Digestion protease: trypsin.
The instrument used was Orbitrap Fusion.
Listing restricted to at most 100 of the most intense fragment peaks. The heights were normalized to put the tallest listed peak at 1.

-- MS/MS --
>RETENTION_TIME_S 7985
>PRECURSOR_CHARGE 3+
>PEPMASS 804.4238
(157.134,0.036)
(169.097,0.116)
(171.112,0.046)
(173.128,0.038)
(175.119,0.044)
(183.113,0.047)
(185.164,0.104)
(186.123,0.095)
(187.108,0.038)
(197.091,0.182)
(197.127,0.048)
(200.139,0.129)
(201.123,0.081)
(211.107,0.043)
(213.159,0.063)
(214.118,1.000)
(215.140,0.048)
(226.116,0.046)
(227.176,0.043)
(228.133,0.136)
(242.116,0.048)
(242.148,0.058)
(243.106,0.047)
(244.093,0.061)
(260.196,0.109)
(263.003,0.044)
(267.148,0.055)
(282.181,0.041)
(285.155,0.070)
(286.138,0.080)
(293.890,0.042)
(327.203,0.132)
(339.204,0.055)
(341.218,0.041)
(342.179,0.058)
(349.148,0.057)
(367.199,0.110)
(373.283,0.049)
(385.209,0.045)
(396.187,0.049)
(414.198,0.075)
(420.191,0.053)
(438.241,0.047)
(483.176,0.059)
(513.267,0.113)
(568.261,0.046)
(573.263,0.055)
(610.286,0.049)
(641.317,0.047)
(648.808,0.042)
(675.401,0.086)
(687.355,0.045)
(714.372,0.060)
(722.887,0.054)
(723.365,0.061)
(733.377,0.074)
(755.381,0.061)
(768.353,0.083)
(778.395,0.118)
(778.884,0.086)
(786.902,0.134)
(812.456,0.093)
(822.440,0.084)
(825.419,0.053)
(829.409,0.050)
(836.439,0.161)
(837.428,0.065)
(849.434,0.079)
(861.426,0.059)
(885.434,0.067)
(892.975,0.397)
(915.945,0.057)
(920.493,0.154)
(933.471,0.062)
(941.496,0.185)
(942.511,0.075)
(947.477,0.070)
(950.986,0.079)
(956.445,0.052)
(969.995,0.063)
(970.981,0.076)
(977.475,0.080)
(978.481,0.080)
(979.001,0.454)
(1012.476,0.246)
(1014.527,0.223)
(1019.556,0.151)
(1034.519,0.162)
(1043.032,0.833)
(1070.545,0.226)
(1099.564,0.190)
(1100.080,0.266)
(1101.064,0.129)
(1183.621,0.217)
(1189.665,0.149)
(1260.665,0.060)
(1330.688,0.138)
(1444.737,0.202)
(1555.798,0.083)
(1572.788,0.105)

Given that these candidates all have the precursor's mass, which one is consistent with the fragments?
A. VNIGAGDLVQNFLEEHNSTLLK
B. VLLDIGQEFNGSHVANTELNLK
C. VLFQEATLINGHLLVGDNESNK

Candidate A.

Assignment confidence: 99%
Peak labels: 214.118 [b2], 1043.032 [y19++], 979.001 [y17++], 892.975 [y15++], 1070.545 [y9], 1014.527 [y18++], 1183.621 [y10], 1444.737 [y12], 1099.564 [y20++], 941.496 [y8], 197.091 [b2-NH3], 1034.519 [y19-NH3++], 836.439 [y14++], 1330.688 [y11], 228.133 [internal NI], 786.902 [y13++], 327.203 [b3], 200.139 [internal NI-CO], 778.395 [y13-NH3++], 367.199 [b4-NH3], 260.196 [y2], 1572.788 [y13], 185.164 [internal LV-CO], 186.123 [a2], 812.456 [y7], 675.401 [y6], 822.440 [b9-NH3], 1555.798 [y13-NH3], 286.138 [internal GDL], 285.155 [internal NIG], 213.159 [internal LV], 969.995 [y17-H2O++], 244.093 [internal AGD], 723.365 [b8-NH3], 714.372 [y12-NH3++], 342.179 [internal VQN], 242.148 [internal IGA], 722.887 [y12++], 373.283 [y3], 610.286 [b7-NH3], 197.127 [internal TL-H2O], 215.140 [internal TL], 243.106 [internal QN], 438.241 [b5-NH3], 171.112 [internal IG], 385.209 [internal GDLV], 227.176 [internal LL], 341.218 [internal LVQ]